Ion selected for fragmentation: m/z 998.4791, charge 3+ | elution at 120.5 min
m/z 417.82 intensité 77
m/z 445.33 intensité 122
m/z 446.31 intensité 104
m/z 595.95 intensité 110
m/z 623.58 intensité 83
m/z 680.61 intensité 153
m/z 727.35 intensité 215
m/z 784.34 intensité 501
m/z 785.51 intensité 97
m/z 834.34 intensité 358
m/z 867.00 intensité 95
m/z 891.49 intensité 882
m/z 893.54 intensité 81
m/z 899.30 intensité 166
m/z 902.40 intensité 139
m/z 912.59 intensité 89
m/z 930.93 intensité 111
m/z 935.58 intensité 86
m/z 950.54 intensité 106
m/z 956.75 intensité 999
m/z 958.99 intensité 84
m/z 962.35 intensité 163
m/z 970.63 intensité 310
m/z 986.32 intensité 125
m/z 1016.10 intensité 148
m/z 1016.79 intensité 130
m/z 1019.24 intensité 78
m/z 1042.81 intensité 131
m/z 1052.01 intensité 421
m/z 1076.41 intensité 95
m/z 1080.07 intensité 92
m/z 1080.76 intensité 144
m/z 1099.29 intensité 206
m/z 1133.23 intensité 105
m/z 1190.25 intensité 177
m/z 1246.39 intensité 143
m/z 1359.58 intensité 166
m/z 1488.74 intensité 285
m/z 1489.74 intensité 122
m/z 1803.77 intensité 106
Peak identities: nothing assigned
Sequence: unassigned
Measured neutral mass: 2992.415 Da

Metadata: Sample organism: Homo sapiens. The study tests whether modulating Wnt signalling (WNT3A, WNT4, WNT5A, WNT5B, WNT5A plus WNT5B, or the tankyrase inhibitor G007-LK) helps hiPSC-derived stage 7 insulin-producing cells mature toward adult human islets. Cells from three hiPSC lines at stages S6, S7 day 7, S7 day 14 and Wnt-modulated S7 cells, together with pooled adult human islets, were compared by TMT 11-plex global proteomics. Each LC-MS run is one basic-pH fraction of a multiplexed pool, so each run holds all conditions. Proteolytic enzyme: trypsin. Mass spectrometer Orbitrap Fusion, fragmentation CID. Fragment tolerance: 0.5 m/z.